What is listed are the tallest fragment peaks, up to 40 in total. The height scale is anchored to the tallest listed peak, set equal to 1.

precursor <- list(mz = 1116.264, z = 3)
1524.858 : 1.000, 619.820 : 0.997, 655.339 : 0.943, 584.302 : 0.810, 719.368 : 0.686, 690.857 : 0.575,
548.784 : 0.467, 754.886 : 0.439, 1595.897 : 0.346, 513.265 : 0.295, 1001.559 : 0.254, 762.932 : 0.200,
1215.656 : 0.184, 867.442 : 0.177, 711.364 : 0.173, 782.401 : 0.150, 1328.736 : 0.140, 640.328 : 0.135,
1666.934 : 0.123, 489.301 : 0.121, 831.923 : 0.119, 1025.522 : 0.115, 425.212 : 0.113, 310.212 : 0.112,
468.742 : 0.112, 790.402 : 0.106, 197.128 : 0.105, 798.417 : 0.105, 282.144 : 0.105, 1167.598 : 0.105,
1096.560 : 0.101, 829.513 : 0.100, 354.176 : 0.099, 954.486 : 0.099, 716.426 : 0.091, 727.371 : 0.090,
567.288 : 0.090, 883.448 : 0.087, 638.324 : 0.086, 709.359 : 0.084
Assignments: 489.301 is y5, 716.426 is y7, 829.513 is y8, 1001.559 is y10, 1215.656 is y12, 1328.736 is y13, 1524.858 is y15, 762.932 is y15²⁺, 1595.897 is y16, 1666.934 is y17, 640.328 is b7, 711.364 is b8, 782.401 is b9, 883.448 is b10, 954.486 is b11, 1025.522 is b12, 1096.560 is b13, 1167.598 is b14, 282.144 is b3-H2O, 310.212 is internal PVL
Interpretation: PTTPTAAAATAAAAAAAGAATAAPVLVDGDLNLGSVVK, 90%
Chemical formula: C145H244N40O50 | Theoretical neutral mass: 3345.7780 Da | Intensity explained: 37% | Backbone bonds with an ion: 17 of 37 | Protein match: Cartilage acidic protein 1 (CRTAC1, Q9NQ79) | Organism: Homo sapiens | Observed mass: 3345.770 Da | Residues whose order the peaks leave open: P1-A7, A15-T21, P24-V25, V27-D28, G29-D30, N32-L33, G34-K38

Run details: Sample organism: Homo sapiens. Digestion enzyme: trypsin. The fragments were produced by HCD.